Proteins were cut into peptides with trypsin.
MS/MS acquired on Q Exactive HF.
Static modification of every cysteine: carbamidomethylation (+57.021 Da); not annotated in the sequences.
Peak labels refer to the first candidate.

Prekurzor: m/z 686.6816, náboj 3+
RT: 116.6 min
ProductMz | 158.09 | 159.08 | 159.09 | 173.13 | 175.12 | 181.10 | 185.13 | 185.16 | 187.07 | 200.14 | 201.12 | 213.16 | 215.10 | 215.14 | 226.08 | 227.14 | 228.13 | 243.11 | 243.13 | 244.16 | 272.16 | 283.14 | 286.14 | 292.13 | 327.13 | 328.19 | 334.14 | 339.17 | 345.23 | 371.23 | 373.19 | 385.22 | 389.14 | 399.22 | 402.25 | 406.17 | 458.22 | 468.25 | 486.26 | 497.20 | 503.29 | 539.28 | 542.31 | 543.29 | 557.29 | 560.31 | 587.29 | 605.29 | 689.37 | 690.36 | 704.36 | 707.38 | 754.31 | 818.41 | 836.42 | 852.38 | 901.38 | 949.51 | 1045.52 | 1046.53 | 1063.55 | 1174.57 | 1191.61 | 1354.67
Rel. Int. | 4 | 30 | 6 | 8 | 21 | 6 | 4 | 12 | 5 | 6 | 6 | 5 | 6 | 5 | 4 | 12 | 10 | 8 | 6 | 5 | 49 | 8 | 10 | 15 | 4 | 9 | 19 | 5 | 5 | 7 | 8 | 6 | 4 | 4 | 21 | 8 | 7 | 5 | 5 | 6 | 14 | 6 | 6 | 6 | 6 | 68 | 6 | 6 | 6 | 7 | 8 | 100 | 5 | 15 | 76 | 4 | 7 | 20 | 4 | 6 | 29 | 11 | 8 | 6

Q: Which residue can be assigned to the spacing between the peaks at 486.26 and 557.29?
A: Observed difference: 71.03. Matching residue: alanine (A). Residue mass: 71.04.

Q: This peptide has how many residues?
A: 19 residues.

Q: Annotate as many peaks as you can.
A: 707.38 (y7), 836.42 (y8), 560.31 (y6), 272.16 (b3), 159.08 (b2), 1063.55 (y10), 175.12 (y1), 402.25 (y4), 949.51 (y9), 334.14 (int DAF), 818.41 (y8-18), 292.13 (int YQ), 503.29 (y5), 185.16 (int LV-28), 1174.57 (y11-17), 228.13 (int NL), 286.14 (int VDA), 406.17 (int YQN), 704.36 (b7), 1191.61 (y11), 243.11 (int QN), 371.23 (b4), 557.29 (b6), 539.28 (b6-18), 542.31 (y6-18), 1354.67 (y12), 200.14 (int NL-28), 1046.53 (y10-17), 243.13 (int LE), 689.37 (y7-18), 385.22 (y4-17), 543.29 (y6-17), 215.10 (int VD), 244.16 (a3), 213.16 (int LV), 486.26 (b5), 215.14 (int LE-28), 187.07 (int DA), 158.09 (y1-17), 399.22 (int ALVD), 185.13 (int AL)

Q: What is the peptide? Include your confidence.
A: SALVDAFYQNLEFGTGGLR (99%)

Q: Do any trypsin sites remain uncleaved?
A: Count: 0.

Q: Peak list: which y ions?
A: y1, y4, y5, y6, y7, y8, y9, y10, y11 and y12.

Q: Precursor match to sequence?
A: Calculated m/z: 686.6812; error: +0.6 ppm.